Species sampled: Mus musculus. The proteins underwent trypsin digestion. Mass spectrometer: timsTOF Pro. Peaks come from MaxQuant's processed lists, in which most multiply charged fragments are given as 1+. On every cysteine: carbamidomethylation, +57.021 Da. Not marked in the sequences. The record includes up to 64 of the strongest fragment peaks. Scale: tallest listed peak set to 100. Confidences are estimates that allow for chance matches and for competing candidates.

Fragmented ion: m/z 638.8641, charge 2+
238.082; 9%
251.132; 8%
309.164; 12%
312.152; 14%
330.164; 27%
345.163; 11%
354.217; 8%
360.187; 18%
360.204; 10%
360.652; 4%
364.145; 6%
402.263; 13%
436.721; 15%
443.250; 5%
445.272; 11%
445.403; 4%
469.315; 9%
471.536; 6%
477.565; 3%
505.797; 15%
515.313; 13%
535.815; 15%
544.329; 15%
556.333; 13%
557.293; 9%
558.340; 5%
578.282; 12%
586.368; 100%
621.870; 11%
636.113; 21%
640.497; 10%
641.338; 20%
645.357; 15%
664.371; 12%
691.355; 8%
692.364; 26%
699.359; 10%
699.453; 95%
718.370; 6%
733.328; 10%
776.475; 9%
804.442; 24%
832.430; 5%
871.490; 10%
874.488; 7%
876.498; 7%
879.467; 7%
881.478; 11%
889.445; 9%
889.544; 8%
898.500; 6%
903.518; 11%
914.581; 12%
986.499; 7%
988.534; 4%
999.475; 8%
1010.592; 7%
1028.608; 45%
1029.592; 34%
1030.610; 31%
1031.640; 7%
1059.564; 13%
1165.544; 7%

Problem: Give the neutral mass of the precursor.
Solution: Taking the proton mass 1.00728 off the m/z and then multiplying by 2 gives 1275.714 Da.

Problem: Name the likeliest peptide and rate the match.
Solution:
#1 TFDK(+86.04)ILIANR [90%]

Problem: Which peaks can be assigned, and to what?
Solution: 360.204 y3 | 364.145 b3 | 443.250 DK(+86.04)I internal | 505.797 y8-H2O++ | 556.333 DK(+86.04)IL internal | 578.282 b4 | 586.368 y5 | 691.355 b5 | 699.453 y6 | 804.442 b6 | 1010.592 y8-H2O | 1028.608 y8

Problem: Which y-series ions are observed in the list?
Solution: y3, y5, y6 and y8.

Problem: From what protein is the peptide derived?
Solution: Propionyl-CoA carboxylase alpha chain, mitochondrial (Pcca, Q91ZA3), residues 58 to 67.

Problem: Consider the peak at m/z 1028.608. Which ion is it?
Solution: The ion y8 accounts for m/z 1028.608: the last 8 residues (DKILIANR), charge 1+.

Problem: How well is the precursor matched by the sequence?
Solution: Using the theoretical m/z of 638.8666, one obtains an error of -3.9 ppm.